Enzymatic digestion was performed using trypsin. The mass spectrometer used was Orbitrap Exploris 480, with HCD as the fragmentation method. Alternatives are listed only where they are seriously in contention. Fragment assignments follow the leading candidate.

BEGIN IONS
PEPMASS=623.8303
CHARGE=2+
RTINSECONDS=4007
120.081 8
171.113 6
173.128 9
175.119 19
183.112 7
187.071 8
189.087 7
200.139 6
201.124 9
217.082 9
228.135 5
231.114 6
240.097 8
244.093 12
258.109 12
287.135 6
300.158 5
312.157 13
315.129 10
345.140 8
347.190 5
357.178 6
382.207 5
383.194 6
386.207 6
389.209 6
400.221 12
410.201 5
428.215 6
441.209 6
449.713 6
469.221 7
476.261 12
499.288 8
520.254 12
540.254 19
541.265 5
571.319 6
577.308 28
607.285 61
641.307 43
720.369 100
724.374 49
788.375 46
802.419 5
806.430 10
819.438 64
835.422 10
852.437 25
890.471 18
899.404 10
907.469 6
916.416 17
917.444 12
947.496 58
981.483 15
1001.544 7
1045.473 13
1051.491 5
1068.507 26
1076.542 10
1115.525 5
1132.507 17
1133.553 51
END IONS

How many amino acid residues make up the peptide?
12 residues.

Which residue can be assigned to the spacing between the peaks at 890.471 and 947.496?
Between the peaks lies a gap of 57.025, matching glycine (G), for which the residue mass is 57.021.

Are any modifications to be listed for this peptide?
No, nothing to report.

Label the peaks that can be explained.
{"y1": 175.12, "y3": 389.21, "y4": 520.25, "y5": 607.29, "y6": 720.37, "y7": 819.44, "y8": 890.47, "y9": 947.50, "y10": 1076.54, "y11": 1133.55, "b2": 171.11, "b3": 300.16, "b4": 357.18, "b5": 428.22, "y7-NH3": 802.42, "b5-H2O": 410.20, "a5": 400.22, "internal-LS-CO": 173.13, "internal-LS-H2O": 183.11, "internal-GE": 187.07, "internal-LS": 201.12, "internal-GAV": 228.14, "internal-MV": 231.11, "internal-EGA-H2O": 240.10, "internal-GEG": 244.09, "internal-EGA": 258.11, "internal-GEGA": 315.13}

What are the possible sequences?
* LGEGAVLSMVDR (90%)